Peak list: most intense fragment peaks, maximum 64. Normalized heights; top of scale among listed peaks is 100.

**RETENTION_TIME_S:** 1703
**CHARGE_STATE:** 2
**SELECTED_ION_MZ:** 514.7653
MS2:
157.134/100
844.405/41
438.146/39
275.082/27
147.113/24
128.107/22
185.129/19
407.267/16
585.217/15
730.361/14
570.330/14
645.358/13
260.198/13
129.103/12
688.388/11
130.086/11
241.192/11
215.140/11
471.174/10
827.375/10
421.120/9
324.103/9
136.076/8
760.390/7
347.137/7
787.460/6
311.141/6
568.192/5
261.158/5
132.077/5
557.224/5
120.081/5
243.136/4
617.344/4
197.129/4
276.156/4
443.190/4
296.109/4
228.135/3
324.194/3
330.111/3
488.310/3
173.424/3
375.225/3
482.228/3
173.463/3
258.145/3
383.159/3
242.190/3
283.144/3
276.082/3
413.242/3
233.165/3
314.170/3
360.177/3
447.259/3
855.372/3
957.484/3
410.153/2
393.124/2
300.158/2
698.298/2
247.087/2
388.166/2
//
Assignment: ALNC(cam)YFIK (99%)
Elemental formula: C48H73N11O12S
Theoretical neutral mass: 1027.5161 Da
Precursor error: -0.0 ppm
Intensity explained: 68%
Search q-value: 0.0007
Source protein: Metallo-beta-lactamase domain protein (HMPREF0397_1738, D5REV3)
Position in protein: 23-30
Protein's organism: Fusobacterium nucleatum
Assignments: {"120.081": "immonium F", "129.103": "y1-H2O", "130.086": "y1-NH3", "136.076": "immonium Y", "147.113": "y1", "157.134": "a2", "185.129": "b2", "228.135": "internal LN", "247.087": "internal NC(cam)-CO", "260.198": "y2", "275.082": "internal NC(cam)", "283.144": "internal YF-CO", "296.109": "internal C(cam)Y-CO", "311.141": "internal YF", "324.103": "internal C(cam)Y", "388.166": "internal LNC(cam)", "407.267": "y3", "438.146": "internal NC(cam)Y", "471.174": "internal C(cam)YF", "570.330": "y4", "585.217": "internal NC(cam)YF", "730.361": "y5", "827.375": "y6-NH3", "844.405": "y6", "957.484": "y7"}

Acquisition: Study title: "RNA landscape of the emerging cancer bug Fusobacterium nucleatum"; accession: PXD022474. Sample: Fusobacterium nucleatum subsp. nucleatum ATCC 23726. Sample details: strain: ATCC 23726. Protein digestion was performed with trypsin. Mass spectrometer: Orbitrap Fusion. Fragmentation method: HCD.